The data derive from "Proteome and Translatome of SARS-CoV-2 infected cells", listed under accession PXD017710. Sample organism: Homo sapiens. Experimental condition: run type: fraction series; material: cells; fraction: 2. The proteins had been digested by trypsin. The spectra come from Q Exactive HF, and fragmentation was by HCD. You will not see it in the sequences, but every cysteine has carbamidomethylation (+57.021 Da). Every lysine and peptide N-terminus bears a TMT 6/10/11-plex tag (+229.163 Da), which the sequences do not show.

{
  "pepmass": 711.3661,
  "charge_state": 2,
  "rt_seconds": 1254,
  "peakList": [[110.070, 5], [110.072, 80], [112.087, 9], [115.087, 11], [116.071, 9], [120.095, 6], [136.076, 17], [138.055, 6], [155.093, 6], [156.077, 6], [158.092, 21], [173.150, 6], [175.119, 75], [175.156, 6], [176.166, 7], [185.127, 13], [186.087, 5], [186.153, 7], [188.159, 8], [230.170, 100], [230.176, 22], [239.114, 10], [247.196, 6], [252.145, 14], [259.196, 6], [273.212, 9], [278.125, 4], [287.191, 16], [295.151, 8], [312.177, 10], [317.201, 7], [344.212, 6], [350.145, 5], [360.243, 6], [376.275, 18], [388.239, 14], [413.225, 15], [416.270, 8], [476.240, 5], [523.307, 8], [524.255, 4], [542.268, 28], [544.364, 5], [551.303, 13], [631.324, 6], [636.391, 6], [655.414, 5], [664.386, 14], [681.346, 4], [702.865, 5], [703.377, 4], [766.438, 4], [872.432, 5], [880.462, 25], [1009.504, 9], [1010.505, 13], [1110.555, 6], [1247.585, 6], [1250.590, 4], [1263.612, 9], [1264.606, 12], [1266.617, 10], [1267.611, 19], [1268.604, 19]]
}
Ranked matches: {"GTYLTDETHR": 0.99}
Mods: only the fixed ones | Cleavages seen: 8 of 9 | Residues whose order the peaks leave open: T5-D6
Interpreted peaks: {"110.07": "imm H", "112.09": "imm R-NH3", "136.08": "imm Y", "158.09": "y1-NH3", "175.12": "y1", "230.17": "whole tag", "239.11": "int. TH", "259.20": "a1", "287.19": "b1", "295.15": "y2-NH3", "312.18": "y2", "360.24": "a2", "388.24": "b2", "413.23": "y3", "523.31": "a3", "524.26": "y4-H2O", "542.27": "y4", "551.30": "b3", "636.39": "a4", "664.39": "b4", "880.46": "b6", "1009.50": "b7", "1110.56": "b8"}